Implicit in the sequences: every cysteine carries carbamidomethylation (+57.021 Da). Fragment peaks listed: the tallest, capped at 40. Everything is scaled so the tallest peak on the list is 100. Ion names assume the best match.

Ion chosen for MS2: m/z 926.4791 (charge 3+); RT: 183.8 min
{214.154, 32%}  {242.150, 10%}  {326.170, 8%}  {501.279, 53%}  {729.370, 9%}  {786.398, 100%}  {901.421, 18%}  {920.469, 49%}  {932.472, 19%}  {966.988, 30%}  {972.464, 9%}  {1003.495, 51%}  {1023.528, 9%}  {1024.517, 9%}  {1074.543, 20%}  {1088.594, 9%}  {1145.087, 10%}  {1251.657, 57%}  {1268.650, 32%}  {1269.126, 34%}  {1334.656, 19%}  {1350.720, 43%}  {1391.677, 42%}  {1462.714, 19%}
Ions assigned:
932.47	y8
1003.50	y9
1074.54	y10
1334.66	y12
1391.68	y13
1462.71	y14
966.99	y18++
1023.53	y19++
242.15	b2
786.40	y7-NH3
326.17	b3-NH3
214.15	a2
920.47	parent-H2O+++
Proposed sequence: QLTFNQINLDKAGPYAAEDADITLR, probability 90%
Modified residues: none; Formula: C122H193N33O41; Error: +4.4 ppm; Explained intensity: 59%; Backbone bonds with an ion: 9 of 24; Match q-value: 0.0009; Protein match: DNA polymerase I (polA, Q88RK6); Location: 469-493; Taxon: Pseudomonas putida; Precursor neutral mass: 2776.415 Da; Stretches of unproven order: Q1-L2, T3-Q6, N8-K11, P14-Y15, E18-R25

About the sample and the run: The biological material was derived from Pseudomonas putida KT2440. The sample: strain: PaW85 (KT2440 isogenic); material: whole cells; genotype: truA deletion; medium: M9 glucose + casamino acids; time: mid-log phase. The protease here was trypsin. Note that the instrument was LTQ Orbitrap XL.